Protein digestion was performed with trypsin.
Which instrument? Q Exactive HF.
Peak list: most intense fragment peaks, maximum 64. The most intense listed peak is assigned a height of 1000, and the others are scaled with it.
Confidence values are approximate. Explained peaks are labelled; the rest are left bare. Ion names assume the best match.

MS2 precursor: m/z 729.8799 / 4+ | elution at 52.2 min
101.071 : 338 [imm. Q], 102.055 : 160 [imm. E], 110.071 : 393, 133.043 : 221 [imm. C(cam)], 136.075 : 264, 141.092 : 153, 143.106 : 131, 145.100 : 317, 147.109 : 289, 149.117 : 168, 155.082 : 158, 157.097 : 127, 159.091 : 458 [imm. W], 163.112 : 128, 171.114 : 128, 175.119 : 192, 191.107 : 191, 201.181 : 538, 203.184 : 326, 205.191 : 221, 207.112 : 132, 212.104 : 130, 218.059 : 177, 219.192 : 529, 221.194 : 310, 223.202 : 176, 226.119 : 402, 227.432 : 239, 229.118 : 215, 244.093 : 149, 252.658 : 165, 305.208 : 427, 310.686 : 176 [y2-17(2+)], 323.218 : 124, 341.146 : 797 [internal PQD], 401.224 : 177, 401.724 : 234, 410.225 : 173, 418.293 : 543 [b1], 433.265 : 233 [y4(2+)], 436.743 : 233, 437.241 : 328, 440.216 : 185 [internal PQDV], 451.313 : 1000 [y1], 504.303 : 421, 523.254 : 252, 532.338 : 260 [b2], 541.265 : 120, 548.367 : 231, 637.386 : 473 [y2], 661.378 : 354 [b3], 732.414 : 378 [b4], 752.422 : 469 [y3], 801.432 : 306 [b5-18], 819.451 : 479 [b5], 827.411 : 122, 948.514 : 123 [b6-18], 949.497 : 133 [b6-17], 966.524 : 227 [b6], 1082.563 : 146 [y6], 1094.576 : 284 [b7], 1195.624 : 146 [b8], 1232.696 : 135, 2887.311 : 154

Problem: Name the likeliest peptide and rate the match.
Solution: (+304.21)-LNEASFQTPQDVTVC(+57.02)GIDWK(+304.21) [secure, 99%]